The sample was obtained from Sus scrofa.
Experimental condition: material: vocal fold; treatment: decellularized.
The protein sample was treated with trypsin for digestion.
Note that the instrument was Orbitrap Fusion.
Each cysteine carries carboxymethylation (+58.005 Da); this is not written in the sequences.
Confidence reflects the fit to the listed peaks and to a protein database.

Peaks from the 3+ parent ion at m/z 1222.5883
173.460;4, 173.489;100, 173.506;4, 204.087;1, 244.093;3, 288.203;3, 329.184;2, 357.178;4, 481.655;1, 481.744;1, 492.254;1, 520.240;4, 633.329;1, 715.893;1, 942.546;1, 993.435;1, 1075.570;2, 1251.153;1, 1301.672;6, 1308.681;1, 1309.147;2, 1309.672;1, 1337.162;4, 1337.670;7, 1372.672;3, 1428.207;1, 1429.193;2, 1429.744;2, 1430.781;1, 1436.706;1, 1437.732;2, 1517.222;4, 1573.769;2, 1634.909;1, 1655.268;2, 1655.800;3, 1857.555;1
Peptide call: DAGIYICQAGDEESSADLQVLKPEPELIYGDLR (0.90)
Elemental formula: C159H249N39O58S
Calculated monoisotopic mass: 3664.7454 Da
Cleavages seen: 13 of 32
Stretches of unproven order: D1-G3, E12-L21, P23-E24, P25-D31, L32-R33
Assignments:
b3 244.093
y2 288.203
a4 329.184
b4 357.178
b5 520.240
b6 633.329
b9 993.435
y9 1075.570
y22(2+) 1251.153
y11 1301.672
y23(2+) 1308.681
y24(2+) 1337.162
y24(2+) 13C 1337.670
y25(2+) 1372.672
y26-NH3(2+) 1428.207
y12 1429.744
y26(2+) 1436.706
y27(2+) 1517.222
y28(2+) 1573.769
y29(2+) 1655.268